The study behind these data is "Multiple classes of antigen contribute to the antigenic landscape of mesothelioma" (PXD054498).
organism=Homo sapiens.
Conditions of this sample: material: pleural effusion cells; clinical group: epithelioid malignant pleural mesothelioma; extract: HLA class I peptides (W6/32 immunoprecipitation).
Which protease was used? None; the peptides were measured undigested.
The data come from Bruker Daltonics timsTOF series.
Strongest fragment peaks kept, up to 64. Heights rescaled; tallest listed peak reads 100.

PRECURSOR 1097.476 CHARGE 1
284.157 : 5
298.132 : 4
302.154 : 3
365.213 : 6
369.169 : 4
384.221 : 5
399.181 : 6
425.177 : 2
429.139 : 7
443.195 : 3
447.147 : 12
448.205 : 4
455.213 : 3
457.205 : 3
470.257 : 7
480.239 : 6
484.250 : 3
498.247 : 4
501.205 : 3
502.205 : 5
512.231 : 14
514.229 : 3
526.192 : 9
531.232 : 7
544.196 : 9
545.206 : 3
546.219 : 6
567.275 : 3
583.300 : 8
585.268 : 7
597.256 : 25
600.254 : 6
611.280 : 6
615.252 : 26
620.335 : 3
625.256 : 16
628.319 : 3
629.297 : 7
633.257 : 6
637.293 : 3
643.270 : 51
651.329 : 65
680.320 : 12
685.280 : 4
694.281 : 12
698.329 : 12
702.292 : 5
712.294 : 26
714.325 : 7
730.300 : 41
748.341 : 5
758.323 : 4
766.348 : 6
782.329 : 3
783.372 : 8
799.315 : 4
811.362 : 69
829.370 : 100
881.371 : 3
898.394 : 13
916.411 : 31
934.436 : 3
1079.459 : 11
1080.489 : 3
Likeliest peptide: EAMDPVSVSY
Match confidence: near certain
PTMs: none
Share of listed intensity explained: 65%
Cleavages seen: 7 of 9
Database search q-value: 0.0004
Source protein: Krueppel-like factor 3 (KLF3, P57682)
Position in protein: 12-21
Observed mass: 1096.469 Da
Peak identities:
284.157 : 5 (int(PVS))
298.132 : 4 (unknown)
302.154 : 3 (unknown)
365.213 : 6 (unknown)
369.169 : 4 (unknown)
384.221 : 5 (unknown)
399.181 : 6 (int(DPVS))
425.177 : 2 (unknown)
429.139 : 7 (unknown)
443.195 : 3 (int(MDPV))
447.147 : 12 (b4)
448.205 : 4 (unknown)
455.213 : 3 (y4)
457.205 : 3 (unknown)
470.257 : 7 (int(PVSVS))
480.239 : 6 (unknown)
484.250 : 3 (unknown)
498.247 : 4 (unknown)
501.205 : 3 (unknown)
502.205 : 5 (unknown)
512.231 : 14 (unknown)
514.229 : 3 (unknown)
526.192 : 9 (b5-H2O)
531.232 : 7 (unknown)
544.196 : 9 (b5)
545.206 : 3 (b5 iso1)
546.219 : 6 (unknown)
567.275 : 3 (unknown)
583.300 : 8 (unknown)
585.268 : 7 (unknown)
597.256 : 25 (unknown)
600.254 : 6 (unknown)
611.280 : 6 (unknown)
615.252 : 26 (unknown)
620.335 : 3 (unknown)
625.256 : 16 (b6-H2O)
628.319 : 3 (unknown)
629.297 : 7 (unknown)
633.257 : 6 (unknown)
637.293 : 3 (unknown)
643.270 : 51 (b6)
651.329 : 65 (y6)
680.320 : 12 (unknown)
685.280 : 4 (unknown)
694.281 : 12 (unknown)
698.329 : 12 (unknown)
702.292 : 5 (unknown)
712.294 : 26 (b7-H2O)
714.325 : 7 (unknown)
730.300 : 41 (b7)
748.341 : 5 (y7-H2O)
758.323 : 4 (unknown)
766.348 : 6 (y7)
782.329 : 3 (unknown)
783.372 : 8 (unknown)
799.315 : 4 (unknown)
811.362 : 69 (b8-H2O)
829.370 : 100 (b8)
881.371 : 3 (unknown)
898.394 : 13 (b9-H2O)
916.411 : 31 (b9)
934.436 : 3 (unknown)
1079.459 : 11 (precursor-H2O)
1080.489 : 3 (precursor-NH3)